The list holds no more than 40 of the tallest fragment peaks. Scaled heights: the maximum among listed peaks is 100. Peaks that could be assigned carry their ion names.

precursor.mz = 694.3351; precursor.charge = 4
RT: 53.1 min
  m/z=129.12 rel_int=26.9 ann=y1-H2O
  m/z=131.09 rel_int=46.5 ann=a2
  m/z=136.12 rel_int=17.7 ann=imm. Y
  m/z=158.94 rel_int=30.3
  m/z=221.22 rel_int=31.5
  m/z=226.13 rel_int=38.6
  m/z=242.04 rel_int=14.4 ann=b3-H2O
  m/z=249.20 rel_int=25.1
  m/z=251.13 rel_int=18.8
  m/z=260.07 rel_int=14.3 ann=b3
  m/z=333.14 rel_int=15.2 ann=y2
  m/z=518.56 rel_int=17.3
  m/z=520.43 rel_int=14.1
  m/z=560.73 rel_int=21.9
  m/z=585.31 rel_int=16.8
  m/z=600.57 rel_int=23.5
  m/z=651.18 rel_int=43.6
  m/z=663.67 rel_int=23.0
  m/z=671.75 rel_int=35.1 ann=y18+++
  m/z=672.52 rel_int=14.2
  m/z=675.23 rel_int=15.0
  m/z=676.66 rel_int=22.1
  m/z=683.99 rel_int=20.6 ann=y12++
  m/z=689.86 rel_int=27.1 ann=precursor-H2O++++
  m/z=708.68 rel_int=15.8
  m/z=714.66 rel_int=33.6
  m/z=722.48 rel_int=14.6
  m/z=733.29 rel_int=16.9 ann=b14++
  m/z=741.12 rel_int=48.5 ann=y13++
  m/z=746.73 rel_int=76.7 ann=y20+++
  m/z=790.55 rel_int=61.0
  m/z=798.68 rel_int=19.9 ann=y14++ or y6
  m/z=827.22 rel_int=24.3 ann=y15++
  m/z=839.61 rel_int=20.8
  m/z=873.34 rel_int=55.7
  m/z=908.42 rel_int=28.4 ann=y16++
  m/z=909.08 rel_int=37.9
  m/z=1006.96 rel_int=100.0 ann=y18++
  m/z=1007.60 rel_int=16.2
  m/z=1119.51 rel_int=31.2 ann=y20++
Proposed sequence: SATFMPKPVYGDNGSGMHVHQSIWK, 99%
Modifications: none
Theoretical neutral mass: 2773.3105 Da
Error: +0.3 ppm
Bond coverage: 9 of 24
Organism: Methylorubrum extorquens
Measured neutral mass: 2773.311 Da
Order not shown by the fragments: S1-T3, F4-M5, P6-K7, P8-V9, G11-D12, S15-I23, W24-K25

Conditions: Organism of origin: Methylorubrum extorquens PA1. The digesting enzyme was trypsin. Peptides were fragmented with HCD and the spectra were recorded on Orbitrap Fusion. Low-resolution MS/MS; allow 0.5 m/z on fragment masses.